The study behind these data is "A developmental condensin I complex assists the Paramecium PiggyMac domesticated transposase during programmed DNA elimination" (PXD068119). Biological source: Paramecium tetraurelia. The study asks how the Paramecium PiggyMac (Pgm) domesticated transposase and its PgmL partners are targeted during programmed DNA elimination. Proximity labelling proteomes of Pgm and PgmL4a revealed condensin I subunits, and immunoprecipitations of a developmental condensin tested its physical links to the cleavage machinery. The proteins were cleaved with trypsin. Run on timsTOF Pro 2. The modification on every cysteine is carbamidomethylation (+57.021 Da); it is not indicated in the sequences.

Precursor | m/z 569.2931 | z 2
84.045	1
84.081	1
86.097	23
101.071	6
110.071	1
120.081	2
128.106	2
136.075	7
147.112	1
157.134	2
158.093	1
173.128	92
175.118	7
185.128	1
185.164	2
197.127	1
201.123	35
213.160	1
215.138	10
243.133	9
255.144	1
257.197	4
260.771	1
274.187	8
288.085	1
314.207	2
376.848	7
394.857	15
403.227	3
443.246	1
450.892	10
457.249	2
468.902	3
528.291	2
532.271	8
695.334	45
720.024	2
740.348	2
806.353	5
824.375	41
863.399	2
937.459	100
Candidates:
#1 TVIEYEEVR (50%)
#2 TVLEYEEVR (50%)
Annotation for the first candidate: 937.459 = y7; 173.128 = a2; 695.334 = y5; 824.375 = y6; 201.123 = b2; 86.097 = L/I immonium; 215.138 = internal-IE-CO; 243.133 = internal-IE; 532.271 = y4; 274.187 = y2; 136.075 = Y immonium; 175.118 = y1; 403.227 = y3; 185.164 = internal-VI-CO; 314.207 = b3; 443.246 = b4; 213.160 = internal-VI; 84.045 = E-H2O immonium; 158.093 = y1-NH3